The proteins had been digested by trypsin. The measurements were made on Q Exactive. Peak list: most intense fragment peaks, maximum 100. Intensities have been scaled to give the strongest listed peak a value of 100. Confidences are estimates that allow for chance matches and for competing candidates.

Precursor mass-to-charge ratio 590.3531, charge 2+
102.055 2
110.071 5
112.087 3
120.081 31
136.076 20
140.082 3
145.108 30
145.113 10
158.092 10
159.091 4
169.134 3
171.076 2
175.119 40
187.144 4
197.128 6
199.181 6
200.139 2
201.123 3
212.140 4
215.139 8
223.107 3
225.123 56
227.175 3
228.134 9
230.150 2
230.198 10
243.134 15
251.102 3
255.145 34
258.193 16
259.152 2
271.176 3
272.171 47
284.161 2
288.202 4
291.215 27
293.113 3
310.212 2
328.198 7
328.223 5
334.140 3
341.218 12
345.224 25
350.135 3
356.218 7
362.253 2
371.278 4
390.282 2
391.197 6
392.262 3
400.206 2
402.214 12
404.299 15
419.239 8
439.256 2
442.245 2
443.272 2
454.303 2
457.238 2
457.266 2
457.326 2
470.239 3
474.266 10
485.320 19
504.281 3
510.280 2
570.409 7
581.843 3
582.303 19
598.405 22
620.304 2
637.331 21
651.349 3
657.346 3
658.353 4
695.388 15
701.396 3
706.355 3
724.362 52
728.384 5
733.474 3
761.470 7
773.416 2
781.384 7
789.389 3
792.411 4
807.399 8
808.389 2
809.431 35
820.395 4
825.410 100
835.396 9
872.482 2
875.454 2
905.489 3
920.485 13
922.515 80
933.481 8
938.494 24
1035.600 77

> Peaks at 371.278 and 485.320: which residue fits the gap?
Observed difference: 114.042. Matching residue: asparagine (N). Residue mass: 114.043.

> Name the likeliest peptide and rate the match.
[iTRAQ4plex]-ILNLYFPR (99%)

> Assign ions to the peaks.
112.087 = immonium R-NH3, 120.081 = immonium F, 136.076 = immonium Y, 145.108 = intact tag, 158.092 = y1-NH3, 175.119 = y1, 230.198 = a1, 255.145 = y2-NH3, 258.193 = b1, 272.171 = y2, 341.218 = int LNL, 371.278 = b2, 391.197 = int NLY, 402.214 = y3-NH3, 419.239 = y3, 457.326 = a3, 485.320 = b3, 504.281 = int LNLY, 570.409 = a4, 581.843 = parent-NH3++, 582.303 = y4, 598.405 = b4, 695.388 = y5, 733.474 = a5, 761.470 = b5, 792.411 = y6-NH3, 809.431 = y6, 905.489 = y7-NH3, 922.515 = y7

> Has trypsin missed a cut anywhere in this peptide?
No.

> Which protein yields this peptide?
Metaxin-1 (Mtx1, P47802), residues 237 to 244.

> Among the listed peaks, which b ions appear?
b1, b2, b3, b4 and b5.

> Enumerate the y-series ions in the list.
y1, y2, y3, y4, y5, y6 and y7.